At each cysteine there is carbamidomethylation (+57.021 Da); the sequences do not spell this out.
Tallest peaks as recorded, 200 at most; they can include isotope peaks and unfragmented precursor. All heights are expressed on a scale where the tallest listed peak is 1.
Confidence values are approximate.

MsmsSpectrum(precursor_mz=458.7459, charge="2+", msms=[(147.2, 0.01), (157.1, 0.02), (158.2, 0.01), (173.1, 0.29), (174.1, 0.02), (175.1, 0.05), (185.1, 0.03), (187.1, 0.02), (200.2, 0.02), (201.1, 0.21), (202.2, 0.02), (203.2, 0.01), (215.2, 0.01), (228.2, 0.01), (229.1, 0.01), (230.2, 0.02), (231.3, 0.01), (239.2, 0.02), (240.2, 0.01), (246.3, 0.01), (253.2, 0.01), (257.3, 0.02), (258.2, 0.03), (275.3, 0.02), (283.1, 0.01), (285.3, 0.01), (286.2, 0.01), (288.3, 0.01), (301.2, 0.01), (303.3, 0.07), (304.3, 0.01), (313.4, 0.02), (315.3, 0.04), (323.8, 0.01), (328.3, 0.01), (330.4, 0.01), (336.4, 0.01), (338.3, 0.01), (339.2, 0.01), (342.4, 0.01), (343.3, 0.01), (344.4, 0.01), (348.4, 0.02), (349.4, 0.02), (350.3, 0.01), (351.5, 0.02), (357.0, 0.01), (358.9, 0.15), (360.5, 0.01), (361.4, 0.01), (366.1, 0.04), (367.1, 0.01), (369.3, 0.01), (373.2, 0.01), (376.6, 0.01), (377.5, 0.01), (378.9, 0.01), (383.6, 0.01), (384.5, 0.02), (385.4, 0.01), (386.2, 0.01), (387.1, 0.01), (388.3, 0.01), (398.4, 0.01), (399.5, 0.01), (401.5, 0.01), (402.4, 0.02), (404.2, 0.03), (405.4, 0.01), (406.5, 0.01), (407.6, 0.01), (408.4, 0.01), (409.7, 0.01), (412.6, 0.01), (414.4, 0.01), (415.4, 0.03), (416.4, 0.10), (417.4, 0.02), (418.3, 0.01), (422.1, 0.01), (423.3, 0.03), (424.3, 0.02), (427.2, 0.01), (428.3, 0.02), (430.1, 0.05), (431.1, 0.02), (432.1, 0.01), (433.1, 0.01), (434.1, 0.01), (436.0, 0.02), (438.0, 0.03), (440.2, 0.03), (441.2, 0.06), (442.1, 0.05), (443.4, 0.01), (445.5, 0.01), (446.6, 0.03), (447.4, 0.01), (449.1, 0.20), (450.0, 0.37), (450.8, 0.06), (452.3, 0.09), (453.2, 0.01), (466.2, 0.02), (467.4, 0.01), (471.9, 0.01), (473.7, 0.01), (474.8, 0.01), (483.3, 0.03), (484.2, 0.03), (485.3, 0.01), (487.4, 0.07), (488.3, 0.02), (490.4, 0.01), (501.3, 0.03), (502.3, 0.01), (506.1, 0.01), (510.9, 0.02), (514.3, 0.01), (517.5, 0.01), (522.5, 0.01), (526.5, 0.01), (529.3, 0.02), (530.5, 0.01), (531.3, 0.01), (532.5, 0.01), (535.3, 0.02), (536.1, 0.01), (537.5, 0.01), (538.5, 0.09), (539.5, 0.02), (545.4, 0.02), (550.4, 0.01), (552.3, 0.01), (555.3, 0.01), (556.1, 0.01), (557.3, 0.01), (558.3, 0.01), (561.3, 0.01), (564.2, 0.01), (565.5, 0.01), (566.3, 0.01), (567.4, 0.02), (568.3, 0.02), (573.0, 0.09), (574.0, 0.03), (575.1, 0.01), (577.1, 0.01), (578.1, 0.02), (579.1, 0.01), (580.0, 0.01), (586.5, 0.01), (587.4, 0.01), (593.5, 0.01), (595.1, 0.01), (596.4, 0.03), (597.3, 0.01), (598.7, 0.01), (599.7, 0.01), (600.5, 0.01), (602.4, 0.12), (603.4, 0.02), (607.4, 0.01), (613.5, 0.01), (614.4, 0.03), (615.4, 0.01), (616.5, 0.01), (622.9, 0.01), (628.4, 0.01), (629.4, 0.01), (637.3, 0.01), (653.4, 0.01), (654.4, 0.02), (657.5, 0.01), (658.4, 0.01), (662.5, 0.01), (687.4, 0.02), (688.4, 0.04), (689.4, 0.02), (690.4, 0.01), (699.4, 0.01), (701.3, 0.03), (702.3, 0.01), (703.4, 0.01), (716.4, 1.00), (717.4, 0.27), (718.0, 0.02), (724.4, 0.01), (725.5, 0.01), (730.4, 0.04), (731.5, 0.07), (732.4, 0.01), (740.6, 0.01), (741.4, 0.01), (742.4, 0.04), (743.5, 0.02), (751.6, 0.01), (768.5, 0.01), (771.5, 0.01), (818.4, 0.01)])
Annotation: 175.1 (y1+); 303.3 (y2+); 416.4 (y3+); 487.4 (y4+); 602.4 (y5+); 716.4 (y6+); 358.9 (y6++); 201.1 (b2+); 315.3 (b3+); 501.3 (b5+); 614.4 (b6+); 742.4 (b7+); 157.1 (y1-H2O+); 483.3 (b5-H2O+); 596.4 (b6-H2O+); 173.1 (a2+); 450.0 (p-H2O++); 417.4 (y3+ M+1); 488.3 (y4+ M+1); 502.3 (b5+ M+1); 597.3 (b6-H2O+ M+1); 603.4 (y5+ M+1); 615.4 (b6+ M+1); 717.4 (y6+ M+1); 743.5 (b7+ M+1)
What it could be:
  SINDALQR | high
Intensity explained: 52% | Backbone bonds with an ion: 6 of 7 | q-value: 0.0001

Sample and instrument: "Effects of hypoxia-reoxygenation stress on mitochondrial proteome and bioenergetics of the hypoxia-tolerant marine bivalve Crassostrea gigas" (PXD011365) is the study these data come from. This sample is of Magallana gigas origin. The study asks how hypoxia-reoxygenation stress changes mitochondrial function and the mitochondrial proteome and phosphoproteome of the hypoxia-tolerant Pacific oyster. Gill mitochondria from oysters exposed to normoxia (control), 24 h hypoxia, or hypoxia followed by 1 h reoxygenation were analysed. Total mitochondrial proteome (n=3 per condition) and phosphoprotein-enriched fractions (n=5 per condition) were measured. Sample details: material: gill mitochondria; extract: phosphoprotein-enriched mitochondrial proteins. Digest: trypsin. MS2 resolution: low (0.5 m/z tolerance).